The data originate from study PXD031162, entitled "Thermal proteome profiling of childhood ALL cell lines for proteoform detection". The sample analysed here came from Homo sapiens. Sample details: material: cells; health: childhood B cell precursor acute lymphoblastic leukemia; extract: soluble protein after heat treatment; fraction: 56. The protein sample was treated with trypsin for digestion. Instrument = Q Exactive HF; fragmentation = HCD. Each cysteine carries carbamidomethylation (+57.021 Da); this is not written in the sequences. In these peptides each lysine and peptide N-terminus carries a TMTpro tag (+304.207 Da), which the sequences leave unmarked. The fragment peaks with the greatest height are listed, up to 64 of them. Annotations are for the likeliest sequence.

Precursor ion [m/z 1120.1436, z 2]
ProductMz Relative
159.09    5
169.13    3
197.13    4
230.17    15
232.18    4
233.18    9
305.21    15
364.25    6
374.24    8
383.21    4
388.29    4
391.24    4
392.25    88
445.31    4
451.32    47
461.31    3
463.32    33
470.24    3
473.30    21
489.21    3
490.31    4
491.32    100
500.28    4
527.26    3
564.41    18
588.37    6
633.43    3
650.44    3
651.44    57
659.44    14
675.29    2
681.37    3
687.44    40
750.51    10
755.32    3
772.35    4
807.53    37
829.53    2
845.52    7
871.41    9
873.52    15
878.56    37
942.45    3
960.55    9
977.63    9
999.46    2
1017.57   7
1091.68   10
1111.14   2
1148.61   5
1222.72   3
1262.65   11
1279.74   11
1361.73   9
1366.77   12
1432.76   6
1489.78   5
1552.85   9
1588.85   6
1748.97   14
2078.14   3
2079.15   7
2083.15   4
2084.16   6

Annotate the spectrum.
451.32	y1
564.41	y2
651.44	y3
750.51	y4
807.53	y5
878.56	y6
977.63	y7
1091.68	y8
1222.72	y9
1279.74	y10
1366.77	y11
1552.85	y12
1748.97	y14
392.25	b1
491.32	b2
588.37	b3
687.44	b4
873.52	b5
960.55	b6
1017.57	b7
1148.61	b8
1262.65	b9
1361.73	b10
1432.76	b11
1489.78	b12
1588.85	b13
633.43	y3-H2O
473.30	b2-H2O
364.25	a1
463.32	a2
659.44	a4
845.52	a5
1111.14	p-H2O²⁺
169.13	int(VP-CO)
197.13	int(VP)
383.21	int(PVW)
470.24	int(PVWS)
527.26	int(PVWSG)
159.09	Imm-W
305.21	whole tag

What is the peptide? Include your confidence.
- SVPVWSGMNVAGVSLK, probability 99%

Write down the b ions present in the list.
b1, b2, b3, b4, b5, b6, b7, b8, b9, b10, b11, b12 and b13.